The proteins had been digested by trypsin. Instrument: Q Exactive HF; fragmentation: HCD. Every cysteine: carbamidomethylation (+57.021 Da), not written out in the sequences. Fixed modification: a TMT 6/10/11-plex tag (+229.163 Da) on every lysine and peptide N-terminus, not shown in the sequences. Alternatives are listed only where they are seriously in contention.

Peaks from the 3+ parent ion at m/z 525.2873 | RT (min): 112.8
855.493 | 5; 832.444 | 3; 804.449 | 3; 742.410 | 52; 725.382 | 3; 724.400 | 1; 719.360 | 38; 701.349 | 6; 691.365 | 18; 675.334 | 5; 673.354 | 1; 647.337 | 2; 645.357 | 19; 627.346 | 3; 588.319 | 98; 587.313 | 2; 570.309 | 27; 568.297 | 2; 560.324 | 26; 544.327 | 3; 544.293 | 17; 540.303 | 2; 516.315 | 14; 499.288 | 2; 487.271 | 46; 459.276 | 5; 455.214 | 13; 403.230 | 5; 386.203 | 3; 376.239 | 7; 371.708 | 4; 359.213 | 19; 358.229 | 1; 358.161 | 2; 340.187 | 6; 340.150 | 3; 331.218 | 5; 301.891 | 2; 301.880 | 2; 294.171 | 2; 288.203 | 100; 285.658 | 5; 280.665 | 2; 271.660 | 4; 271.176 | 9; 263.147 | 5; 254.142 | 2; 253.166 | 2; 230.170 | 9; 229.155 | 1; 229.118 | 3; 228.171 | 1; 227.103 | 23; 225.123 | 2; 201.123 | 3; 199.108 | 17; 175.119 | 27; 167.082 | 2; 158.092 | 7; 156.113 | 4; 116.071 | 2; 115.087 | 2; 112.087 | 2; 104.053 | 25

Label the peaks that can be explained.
{"y2": 288.203, "b3": 588.319, "y6": 742.410, "b2": 487.271, "b4": 719.360, "b3-H2O": 570.309, "y1": 175.119, "a3": 560.324, "imm. M": 104.053, "int PE": 227.103, "b1": 359.213, "y5": 645.357, "a4": 691.365, "y9 2+": 544.293, "int PE-CO": 199.108, "y4": 516.315, "int PELD": 455.214, "whole tag": 230.170, "y2-NH3": 271.176, "y1-NH3": 158.092, "b4-H2O": 701.349, "int LPE": 340.187, "a2": 459.276, "y3": 403.230, "y7": 855.493, "a1": 331.218, "y6 2+": 371.708, "b5": 832.444, "y5-H2O": 627.346, "int LD-CO": 201.123, "y3-NH3": 386.203, "int LD": 229.118, "a5": 804.449, "y6-NH3": 725.382, "int ELD-H2O": 340.150, "int PELDL": 568.297, "imm. R-NH3": 112.087, "int ELD": 358.161, "y4-NH3": 499.288, "y6-H2O": 724.400}

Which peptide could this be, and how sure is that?
* EQTMLPELDLR (secure, 99%)

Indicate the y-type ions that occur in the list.
y1, y2, y3, y4, y5, y6, y7 and y9.

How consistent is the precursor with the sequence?
Against the calculated m/z of 525.2868, the error is +1.0 ppm.